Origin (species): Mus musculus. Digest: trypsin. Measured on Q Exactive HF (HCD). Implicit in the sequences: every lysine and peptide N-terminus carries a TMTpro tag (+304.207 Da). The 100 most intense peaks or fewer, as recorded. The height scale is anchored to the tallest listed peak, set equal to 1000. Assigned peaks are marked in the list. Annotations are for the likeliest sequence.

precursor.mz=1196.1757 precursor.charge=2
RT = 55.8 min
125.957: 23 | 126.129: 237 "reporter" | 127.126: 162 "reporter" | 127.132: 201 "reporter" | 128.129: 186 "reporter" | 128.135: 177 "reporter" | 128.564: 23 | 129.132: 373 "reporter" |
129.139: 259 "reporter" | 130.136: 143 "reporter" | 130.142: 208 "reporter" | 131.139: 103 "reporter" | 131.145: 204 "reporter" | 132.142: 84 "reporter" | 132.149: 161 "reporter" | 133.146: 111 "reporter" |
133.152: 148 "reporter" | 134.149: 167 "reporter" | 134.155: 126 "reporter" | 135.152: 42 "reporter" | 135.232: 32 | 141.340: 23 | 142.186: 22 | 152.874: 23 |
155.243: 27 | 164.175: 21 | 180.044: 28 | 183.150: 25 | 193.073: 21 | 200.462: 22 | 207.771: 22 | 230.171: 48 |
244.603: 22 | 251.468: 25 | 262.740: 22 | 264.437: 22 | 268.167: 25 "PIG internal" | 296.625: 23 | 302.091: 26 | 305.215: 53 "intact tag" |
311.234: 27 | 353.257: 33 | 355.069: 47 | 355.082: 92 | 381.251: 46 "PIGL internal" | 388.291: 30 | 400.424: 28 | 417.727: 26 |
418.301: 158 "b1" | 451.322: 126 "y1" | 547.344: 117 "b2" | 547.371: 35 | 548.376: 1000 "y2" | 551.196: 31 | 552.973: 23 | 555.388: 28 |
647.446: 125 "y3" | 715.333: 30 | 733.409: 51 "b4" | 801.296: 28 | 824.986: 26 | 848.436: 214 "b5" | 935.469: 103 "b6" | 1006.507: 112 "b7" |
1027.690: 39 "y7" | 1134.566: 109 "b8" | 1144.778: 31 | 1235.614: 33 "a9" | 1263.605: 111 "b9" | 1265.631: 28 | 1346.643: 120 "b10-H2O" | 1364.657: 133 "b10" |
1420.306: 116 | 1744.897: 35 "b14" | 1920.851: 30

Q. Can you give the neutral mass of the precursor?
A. 2390.337 Da, found by subtracting 1.00728 from the m/z and multiplying the difference by 2.

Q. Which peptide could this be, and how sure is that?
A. {"LEGEDSAQETPIGLVPK": "99%"}

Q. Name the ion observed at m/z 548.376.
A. Peak m/z 548.376 -> y2: the last 2 residues (PK), charge 1+.

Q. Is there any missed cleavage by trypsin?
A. No.

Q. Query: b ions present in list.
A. b1, b2, b4, b5, b6, b7, b8, b9, b10 and b14.

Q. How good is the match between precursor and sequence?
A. The theoretical m/z is 1196.1668, which gives an error of +7.5 ppm.